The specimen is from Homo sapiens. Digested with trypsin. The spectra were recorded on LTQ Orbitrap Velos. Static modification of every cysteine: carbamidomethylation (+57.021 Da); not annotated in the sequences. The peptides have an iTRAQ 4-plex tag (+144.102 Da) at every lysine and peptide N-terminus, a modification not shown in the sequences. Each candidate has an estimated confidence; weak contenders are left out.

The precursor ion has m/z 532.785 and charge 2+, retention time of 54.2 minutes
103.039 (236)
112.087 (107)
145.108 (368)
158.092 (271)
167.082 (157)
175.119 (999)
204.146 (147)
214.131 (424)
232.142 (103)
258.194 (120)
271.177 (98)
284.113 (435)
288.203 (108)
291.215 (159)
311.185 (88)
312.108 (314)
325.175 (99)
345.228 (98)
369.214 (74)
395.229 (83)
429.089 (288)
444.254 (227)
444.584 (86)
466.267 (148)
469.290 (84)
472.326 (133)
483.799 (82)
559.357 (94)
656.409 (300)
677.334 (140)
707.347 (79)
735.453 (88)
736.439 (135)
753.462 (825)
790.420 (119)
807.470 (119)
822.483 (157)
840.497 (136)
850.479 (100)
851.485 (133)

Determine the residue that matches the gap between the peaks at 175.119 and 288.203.
Measured gap 113.084 versus residue mass 113.084: a match to leucine or isoleucine (L/I).

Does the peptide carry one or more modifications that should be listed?
Yes. Mods: phosphorylation on S1.

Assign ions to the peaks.
175.119 = y1, 288.203 = y2, 472.326 = y4, 559.357 = y5, 656.409 = y6, 753.462 = y7, 312.108 = b1, 158.092 = y1-NH3, 271.177 = y2-NH3, 735.453 = y7-H2O, 736.439 = y7-NH3, 311.185 = b2-H3PO4, 284.113 = a1, 483.799 = parent-H3PO4 2+, 369.214 = int(PSLA), 395.229 = int(PPSL), 466.267 = int(PPSLA), 112.087 = imm R-NH3, 145.108 = cleaved tag

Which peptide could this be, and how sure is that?
- S[Phospho]PPSLALR 99%

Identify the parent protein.
Rho guanine nucleotide exchange factor 11 (ARHGEF11, O15085), residues 1413 to 1420.